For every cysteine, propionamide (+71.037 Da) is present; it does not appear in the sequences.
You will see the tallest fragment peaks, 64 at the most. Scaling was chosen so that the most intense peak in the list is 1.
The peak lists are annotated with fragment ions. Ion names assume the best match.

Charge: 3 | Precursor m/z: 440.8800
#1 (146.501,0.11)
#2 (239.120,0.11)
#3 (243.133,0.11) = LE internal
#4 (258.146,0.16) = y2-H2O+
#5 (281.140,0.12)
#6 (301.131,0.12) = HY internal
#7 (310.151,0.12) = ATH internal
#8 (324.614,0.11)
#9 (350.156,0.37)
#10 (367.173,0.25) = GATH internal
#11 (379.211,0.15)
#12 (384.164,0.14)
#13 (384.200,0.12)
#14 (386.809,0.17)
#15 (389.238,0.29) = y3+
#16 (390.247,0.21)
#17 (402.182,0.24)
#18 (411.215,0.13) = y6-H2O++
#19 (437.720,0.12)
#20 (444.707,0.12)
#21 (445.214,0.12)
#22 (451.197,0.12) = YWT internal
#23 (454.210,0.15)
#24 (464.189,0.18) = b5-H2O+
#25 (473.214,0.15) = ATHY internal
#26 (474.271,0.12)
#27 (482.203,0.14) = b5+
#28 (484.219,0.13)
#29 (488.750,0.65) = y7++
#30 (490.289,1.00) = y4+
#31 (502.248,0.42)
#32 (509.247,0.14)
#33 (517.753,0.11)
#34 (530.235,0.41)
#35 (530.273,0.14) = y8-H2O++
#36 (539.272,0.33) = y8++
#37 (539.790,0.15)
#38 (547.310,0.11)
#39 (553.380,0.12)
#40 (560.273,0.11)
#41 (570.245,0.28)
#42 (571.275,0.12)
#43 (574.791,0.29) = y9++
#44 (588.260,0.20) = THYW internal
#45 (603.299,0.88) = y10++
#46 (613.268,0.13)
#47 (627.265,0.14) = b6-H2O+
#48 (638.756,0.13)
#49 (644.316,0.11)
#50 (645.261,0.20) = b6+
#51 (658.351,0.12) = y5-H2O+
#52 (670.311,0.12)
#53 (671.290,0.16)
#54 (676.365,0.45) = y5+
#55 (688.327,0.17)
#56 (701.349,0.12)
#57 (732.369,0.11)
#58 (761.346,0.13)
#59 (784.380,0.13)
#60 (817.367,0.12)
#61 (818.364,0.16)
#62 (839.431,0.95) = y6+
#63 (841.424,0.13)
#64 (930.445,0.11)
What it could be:
#1 N(deam)GATHYWTLEK [secure, 99%]
Monoisotopic mass: 1319.6146 Da | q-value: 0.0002 | Protein match: Kinesin-like protein KIF1A (KIF1A, Q12756) | Residues: 794-804 | Protein's organism: Homo sapiens | Precursor neutral mass: 1319.618 Da | Order not shown by the fragments: L9-K11

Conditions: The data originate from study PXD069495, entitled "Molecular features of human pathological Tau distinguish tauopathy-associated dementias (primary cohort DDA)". Derived from Homo sapiens. The sample: material: cerebral cortex; clinical group: chronic traumatic encephalopathy; extract: sarkosyl-insoluble fraction. The digest was prepared with trypsin. Note that the instrument was timsTOF Pro.